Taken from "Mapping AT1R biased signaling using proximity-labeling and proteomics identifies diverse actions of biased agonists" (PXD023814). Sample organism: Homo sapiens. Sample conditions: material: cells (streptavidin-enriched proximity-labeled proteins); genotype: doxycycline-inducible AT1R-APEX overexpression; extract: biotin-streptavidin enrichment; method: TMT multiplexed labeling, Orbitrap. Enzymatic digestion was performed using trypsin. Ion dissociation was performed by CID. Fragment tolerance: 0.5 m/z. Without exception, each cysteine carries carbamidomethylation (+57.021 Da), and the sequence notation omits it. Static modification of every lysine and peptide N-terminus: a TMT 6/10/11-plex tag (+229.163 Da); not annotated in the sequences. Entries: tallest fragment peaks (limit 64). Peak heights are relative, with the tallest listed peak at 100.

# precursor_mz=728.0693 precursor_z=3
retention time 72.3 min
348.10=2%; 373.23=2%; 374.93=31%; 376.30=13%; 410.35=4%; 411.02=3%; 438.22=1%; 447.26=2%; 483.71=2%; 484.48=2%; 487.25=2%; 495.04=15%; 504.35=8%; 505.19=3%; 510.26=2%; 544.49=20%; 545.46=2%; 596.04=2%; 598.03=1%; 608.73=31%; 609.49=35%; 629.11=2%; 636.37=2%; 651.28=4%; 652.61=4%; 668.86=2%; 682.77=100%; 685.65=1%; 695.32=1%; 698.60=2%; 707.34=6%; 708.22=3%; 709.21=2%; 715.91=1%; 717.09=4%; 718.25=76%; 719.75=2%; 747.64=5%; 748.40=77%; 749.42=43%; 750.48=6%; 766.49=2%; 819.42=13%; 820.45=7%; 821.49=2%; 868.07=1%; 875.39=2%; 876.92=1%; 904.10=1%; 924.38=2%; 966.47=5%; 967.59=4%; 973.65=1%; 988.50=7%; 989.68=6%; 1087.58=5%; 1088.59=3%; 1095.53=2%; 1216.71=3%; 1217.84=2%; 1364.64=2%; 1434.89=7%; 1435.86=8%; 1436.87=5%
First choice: GQEYPAIVEFAPFQK
Chance of being right: 99%
Mods: only the fixed ones
Formula: C98[13C]8H158N20[15N]2O27
Monoisotopic mass: 2181.1876 Da
Share of listed intensity explained: 80%
Cleavages seen: 10 of 14
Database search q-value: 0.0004
Protein match: Regulator of nonsense transcripts 3B (UPF3B, Q9BZI7)
Position in protein: 124-138
Protein's organism: Homo sapiens
Neutral mass: 2181.186 Da
Residues whose order the peaks leave open: G1-Y4, P5-A6
Matched peaks: 376.30 (y1), 504.35 (y2), 651.28 (y3), 748.40 (y4), 374.93 (y4²⁺), 819.42 (y5), 410.35 (y5²⁺), 966.47 (y6), 483.71 (y6²⁺), 707.34 (b4), 875.39 (b6), 988.50 (b7), 495.04 (b7²⁺), 1087.58 (b8), 544.49 (b8²⁺), 1216.71 (b9), 608.73 (b9²⁺), 682.77 (b10²⁺), 718.25 (b11²⁺), 487.25 (y2-NH3), 505.19 (y2 isotope), 708.22 (b4 isotope), 749.42 (y4 isotope), 820.45 (y5 isotope), 967.59 (y6 isotope), 989.68 (b7 isotope), 1088.59 (b8 isotope), 1217.84 (b9 isotope)